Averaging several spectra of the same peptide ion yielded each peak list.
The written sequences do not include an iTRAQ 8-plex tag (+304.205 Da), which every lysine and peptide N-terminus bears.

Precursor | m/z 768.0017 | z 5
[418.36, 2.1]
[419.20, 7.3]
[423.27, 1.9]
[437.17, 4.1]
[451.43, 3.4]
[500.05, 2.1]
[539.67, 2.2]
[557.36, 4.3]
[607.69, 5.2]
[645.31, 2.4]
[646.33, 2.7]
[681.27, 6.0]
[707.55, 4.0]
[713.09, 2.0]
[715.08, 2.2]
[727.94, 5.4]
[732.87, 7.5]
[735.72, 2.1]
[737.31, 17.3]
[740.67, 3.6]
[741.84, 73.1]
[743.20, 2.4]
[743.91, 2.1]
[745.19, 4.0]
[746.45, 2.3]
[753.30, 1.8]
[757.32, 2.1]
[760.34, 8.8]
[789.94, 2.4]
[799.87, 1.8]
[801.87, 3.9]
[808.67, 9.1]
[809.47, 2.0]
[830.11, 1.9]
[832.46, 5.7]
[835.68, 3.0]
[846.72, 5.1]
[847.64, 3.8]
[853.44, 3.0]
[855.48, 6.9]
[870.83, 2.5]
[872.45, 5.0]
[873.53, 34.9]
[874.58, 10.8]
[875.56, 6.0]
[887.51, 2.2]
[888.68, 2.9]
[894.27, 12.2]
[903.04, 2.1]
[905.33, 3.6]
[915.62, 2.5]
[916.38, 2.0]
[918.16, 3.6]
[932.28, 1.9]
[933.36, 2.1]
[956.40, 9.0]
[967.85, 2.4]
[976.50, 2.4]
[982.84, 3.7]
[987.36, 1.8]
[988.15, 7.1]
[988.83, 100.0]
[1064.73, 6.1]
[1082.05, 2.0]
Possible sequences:
  NPEDIPWGEAGADFVVESTGVFTDKDK, confident
Modifications: only the fixed ones
Share of listed intensity explained: 43%
Protein: Glyceraldehyde-3-phosphate dehydrogenase GAPC2, cytosolic (GAPC2, Q9FX54)
Fragment annotation:
[418.36, 2.1] [none]
[419.20, 7.3] [b1]
[423.27, 1.9] [none]
[437.17, 4.1] [none]
[451.43, 3.4] [y1]
[500.05, 2.1] [none]
[539.67, 2.2] [none]
[557.36, 4.3] [none]
[607.69, 5.2] [none]
[645.31, 2.4] [b3]
[646.33, 2.7] [none]
[681.27, 6.0] [none]
[707.55, 4.0] [none]
[713.09, 2.0] [none]
[715.08, 2.2] [none]
[727.94, 5.4] [none]
[732.87, 7.5] [none]
[735.72, 2.1] [none]
[737.31, 17.3] [none]
[740.67, 3.6] [none]
[741.84, 73.1] [none]
[743.20, 2.4] [none]
[743.91, 2.1] [none]
[745.19, 4.0] [none]
[746.45, 2.3] [none]
[753.30, 1.8] [none]
[757.32, 2.1] [none]
[760.34, 8.8] [b4]
[789.94, 2.4] [none]
[799.87, 1.8] [none]
[801.87, 3.9] [none]
[808.67, 9.1] [y17+++]
[809.47, 2.0] [none]
[830.11, 1.9] [none]
[832.46, 5.7] [none]
[835.68, 3.0] [none]
[846.72, 5.1] [none]
[847.64, 3.8] [none]
[853.44, 3.0] [none]
[855.48, 6.9] [none]
[870.83, 2.5] [none]
[872.45, 5.0] [none]
[873.53, 34.9] [b5]
[874.58, 10.8] [b5 iso1]
[875.56, 6.0] [none]
[887.51, 2.2] [none]
[888.68, 2.9] [none]
[894.27, 12.2] [y20+++]
[903.04, 2.1] [none]
[905.33, 3.6] [none]
[915.62, 2.5] [none]
[916.38, 2.0] [none]
[918.16, 3.6] [none]
[932.28, 1.9] [none]
[933.36, 2.1] [none]
[956.40, 9.0] [y21+++]
[967.85, 2.4] [none]
[976.50, 2.4] [none]
[982.84, 3.7] [none]
[987.36, 1.8] [none]
[988.15, 7.1] [none]
[988.83, 100.0] [y22+++]
[1064.73, 6.1] [none]
[1082.05, 2.0] [none]

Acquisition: The sample derives from Arabidopsis thaliana. Acquired with CID fragmentation. MS2 resolution: low (0.5 m/z tolerance).